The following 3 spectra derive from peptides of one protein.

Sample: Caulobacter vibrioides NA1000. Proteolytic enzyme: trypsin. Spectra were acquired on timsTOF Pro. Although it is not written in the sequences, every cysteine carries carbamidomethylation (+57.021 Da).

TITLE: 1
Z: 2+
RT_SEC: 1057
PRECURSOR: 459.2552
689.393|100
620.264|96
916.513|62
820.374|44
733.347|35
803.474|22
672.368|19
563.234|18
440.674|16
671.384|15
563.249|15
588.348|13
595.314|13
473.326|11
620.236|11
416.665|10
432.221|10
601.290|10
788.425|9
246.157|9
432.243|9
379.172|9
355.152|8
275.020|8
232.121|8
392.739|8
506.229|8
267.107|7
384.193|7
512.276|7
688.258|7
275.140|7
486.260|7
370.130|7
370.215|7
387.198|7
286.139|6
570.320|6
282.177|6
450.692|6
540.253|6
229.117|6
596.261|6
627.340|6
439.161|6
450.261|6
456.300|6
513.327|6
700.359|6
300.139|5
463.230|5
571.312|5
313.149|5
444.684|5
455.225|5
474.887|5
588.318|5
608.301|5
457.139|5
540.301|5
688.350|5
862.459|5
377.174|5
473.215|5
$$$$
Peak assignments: 229.117 = b2+; 392.739 = y7-H2O++; 456.300 = y4-NH3+; 473.326 = y4+; 571.312 = y5-NH3+; 588.348 = y5+; 601.290 = b5+; 671.384 = y6-H2O+; 672.368 = y6-NH3+; 689.393 = y6+; 700.359 = b6+
Top candidate: DLTDRVAK (99%)

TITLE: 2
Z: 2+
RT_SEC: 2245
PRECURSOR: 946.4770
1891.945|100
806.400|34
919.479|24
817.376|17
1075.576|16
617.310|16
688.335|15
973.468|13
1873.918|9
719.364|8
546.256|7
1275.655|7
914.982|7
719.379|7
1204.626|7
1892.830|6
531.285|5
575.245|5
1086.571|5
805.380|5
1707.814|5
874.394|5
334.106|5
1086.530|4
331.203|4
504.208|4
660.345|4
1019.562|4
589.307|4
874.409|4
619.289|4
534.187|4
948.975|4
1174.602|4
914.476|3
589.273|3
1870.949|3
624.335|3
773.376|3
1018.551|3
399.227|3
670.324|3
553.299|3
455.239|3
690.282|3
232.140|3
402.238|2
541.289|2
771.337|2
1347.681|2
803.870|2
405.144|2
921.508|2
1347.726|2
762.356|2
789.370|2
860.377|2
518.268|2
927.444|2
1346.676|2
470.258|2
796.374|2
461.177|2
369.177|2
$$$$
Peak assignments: 232.140 = y2+; 331.203 = y3+; 334.106 = int. DM(+15.99)A; 399.227 = b4+; 402.238 = y4+; 405.144 = int. DM(+15.99)AA; 531.285 = y5+; 546.256 = b5+; 553.299 = b6-CH4SO+; 624.335 = b7-CH4SO+; 670.324 = b7-H2O+; 688.335 = b7+; 719.364 = y7+; 789.370 = y8-NH3+; 796.374 = y16-NH3++; 806.400 = y8+; 817.376 = b8+; 874.394 = b9+; 914.476 = p-CH4SO++; 914.982 = p-CH4SO++ M+1; 919.479 = y9+; 973.468 = b10+; 1018.551 = y10+; 1019.562 = y10+ M+1; 1075.576 = y11+; 1086.530 = b11+; 1204.626 = y12+; 1275.655 = y13+; 1346.676 = y14+; 1347.681 = y14+ M+1; 1707.814 = y17+; 1891.945 = p+
Top candidate: IAVDM(+15.99)AAEGVISTSEAVGR (99%)

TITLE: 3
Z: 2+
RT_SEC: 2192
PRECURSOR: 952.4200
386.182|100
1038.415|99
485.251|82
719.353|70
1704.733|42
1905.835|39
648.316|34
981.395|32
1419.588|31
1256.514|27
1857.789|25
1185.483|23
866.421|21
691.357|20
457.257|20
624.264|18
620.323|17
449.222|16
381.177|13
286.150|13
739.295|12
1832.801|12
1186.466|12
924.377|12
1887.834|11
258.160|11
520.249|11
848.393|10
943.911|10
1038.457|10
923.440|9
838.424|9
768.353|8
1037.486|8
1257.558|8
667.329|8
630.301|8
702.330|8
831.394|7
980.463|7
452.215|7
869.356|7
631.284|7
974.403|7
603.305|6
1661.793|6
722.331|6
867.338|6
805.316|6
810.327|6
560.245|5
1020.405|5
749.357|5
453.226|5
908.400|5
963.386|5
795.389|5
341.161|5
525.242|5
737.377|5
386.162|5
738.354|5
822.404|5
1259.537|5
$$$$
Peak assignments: 381.177 = y3+; 386.182 = b3+; 449.222 = int. WVY; 452.215 = y4+; 457.257 = a4+; 485.251 = b4+; 620.323 = a5+; 624.264 = y6+; 630.301 = b5-H2O+; 631.284 = b5-NH3+; 648.316 = b5+; 691.357 = a6+; 702.330 = b6-NH3+; 719.353 = b6+; 739.295 = y7+; 810.327 = y8+; 838.424 = a7+; 866.421 = b7+; 923.440 = b8+; 924.377 = y10+; 943.911 = p-NH3++; 963.386 = y11-H2O+; 980.463 = b9+; 981.395 = y11+; 1020.405 = y12-H2O+; 1037.486 = b10+; 1038.415 = y12+; 1185.483 = y13+; 1256.514 = y14+; 1419.588 = y15+; 1704.733 = y17+; 1832.801 = y18+
Top candidate: AQWVYAFGGGGADGDASM(+15.99)K (99%)

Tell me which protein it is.
Pyruvate, phosphate dikinase (CCNA_01538, A0A0H3C7L8).

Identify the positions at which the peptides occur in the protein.
AQWVYAFGGGGADGDASMK (9-27), IAVDMAAEGVISTSEAVGR (371-389), DLTDRVAK (739-746).

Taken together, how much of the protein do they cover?
They cover 5% of the protein, 46 of its 896 residues.